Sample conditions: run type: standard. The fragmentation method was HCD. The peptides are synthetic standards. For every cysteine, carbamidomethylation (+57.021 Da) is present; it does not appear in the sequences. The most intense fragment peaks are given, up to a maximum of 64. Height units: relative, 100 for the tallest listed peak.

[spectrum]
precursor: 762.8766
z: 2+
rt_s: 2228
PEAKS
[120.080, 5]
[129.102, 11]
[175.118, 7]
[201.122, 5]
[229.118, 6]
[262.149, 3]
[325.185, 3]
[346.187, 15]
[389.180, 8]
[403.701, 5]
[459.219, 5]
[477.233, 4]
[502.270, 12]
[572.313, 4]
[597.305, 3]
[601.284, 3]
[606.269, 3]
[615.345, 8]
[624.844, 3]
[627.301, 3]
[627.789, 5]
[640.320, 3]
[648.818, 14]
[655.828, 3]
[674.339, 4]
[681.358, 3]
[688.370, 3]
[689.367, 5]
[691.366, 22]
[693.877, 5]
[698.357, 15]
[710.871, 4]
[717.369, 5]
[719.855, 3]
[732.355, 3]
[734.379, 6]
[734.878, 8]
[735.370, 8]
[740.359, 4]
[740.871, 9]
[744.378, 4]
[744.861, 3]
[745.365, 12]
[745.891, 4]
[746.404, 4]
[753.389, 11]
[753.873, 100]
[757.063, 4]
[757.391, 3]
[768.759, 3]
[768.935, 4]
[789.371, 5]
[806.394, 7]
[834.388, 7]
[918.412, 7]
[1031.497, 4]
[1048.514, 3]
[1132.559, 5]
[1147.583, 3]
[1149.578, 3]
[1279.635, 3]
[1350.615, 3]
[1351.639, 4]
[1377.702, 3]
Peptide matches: {"EVFTLEDCLRSR": "firm"}
PTMs: only the fixed ones; Chemical formula: C64H105N19O22S; Monoisotopic mass: 1523.7402 Da; Bond coverage: 8 of 11; Neutral mass: 1523.739 Da; Order not fixed by the main ion series: L5-E6, C8-R10
Peak identities: 753.873: precursor-H2O++, 691.366: y5+, 698.357: y11++, 648.818: y10++, 175.118: y1+, 806.394: y6+, 918.412: y7-NH3+, 834.388: b7+, 229.118: b2+, 1132.559: y9-NH3+, 459.219: b4-H2O+, 789.371: y6-NH3+, 403.701: y6++, 120.080: imm F, 201.122: a2+, 477.233: b4+, 1031.497: y8-NH3+, 674.339: y5-NH3+, 572.313: b5-H2O+, 262.149: y2+, 640.320: y10-NH3++, 1048.514: y8+, 1350.615: b11+, 1377.702: y11-H2O+, 1149.578: y9+